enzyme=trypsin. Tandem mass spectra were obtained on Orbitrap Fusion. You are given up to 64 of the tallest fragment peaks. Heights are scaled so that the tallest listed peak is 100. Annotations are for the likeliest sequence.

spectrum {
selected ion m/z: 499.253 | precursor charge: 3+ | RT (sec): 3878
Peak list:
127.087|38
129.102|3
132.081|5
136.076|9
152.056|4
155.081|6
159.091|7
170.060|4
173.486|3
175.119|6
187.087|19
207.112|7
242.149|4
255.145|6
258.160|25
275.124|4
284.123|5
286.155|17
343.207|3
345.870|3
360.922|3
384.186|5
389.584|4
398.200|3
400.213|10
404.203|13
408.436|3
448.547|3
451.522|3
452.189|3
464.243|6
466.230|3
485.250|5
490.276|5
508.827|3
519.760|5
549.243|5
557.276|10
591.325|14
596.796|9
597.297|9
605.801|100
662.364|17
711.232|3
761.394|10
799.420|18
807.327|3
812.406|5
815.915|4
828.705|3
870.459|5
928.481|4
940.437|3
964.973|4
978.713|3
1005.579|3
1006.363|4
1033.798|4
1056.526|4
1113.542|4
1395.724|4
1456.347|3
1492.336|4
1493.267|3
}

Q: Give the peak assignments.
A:
mz,ion
175.119,y1+
343.207,y3+
490.276,y4+
591.325,y5+
662.364,y6+
799.420,y7+
400.213,y7++
870.459,y8+
464.243,y9++
1056.526,y10+
1113.542,y11+
557.276,y11++
605.801,y12++
404.203,y12+++
466.230,y13+++
286.155,b2+
255.145,y2-NH3+
519.760,y10-H2O++
596.796,y12-H2O++
258.160,a2+
127.087,PG-CO internal
155.081,PG internal
284.123,PGE internal
549.243,PGEGAH internal
159.091,imm. W
597.297,y12-H2O++ isotope

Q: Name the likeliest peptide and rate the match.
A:
#1 VWPGEGAHATFAPR 98%